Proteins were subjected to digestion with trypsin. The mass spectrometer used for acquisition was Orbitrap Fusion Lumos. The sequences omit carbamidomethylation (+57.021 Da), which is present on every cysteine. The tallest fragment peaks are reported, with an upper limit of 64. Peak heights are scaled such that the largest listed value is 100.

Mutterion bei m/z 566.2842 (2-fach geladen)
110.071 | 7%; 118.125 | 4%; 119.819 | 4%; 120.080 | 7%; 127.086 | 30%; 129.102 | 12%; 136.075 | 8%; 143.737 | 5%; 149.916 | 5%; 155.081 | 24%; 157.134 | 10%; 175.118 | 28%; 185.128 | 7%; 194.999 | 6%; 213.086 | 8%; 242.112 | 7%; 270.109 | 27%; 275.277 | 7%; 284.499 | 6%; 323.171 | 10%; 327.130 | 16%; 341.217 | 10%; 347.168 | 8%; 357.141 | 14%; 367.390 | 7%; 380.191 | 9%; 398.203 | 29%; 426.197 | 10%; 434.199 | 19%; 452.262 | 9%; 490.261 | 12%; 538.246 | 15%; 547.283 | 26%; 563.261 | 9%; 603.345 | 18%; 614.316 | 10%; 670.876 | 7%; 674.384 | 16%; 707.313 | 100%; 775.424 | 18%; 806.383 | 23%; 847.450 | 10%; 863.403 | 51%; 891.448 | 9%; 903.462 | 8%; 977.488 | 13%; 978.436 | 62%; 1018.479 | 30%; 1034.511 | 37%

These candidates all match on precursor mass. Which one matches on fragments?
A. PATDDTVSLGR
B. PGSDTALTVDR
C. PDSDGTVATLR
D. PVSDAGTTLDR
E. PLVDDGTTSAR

B, PGSDTALTVDR.

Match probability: 0.99
Peaks accounted for:
y1 +R 175.12
y4 +TVD 490.26
y5 +L 603.35
y6 +A 674.38
y7 +T 775.42
y9 +SD 977.49
y10 +G 1034.51
b2 +PG 155.08
b3 +S 242.11
b4 +D 357.14
a2 127.09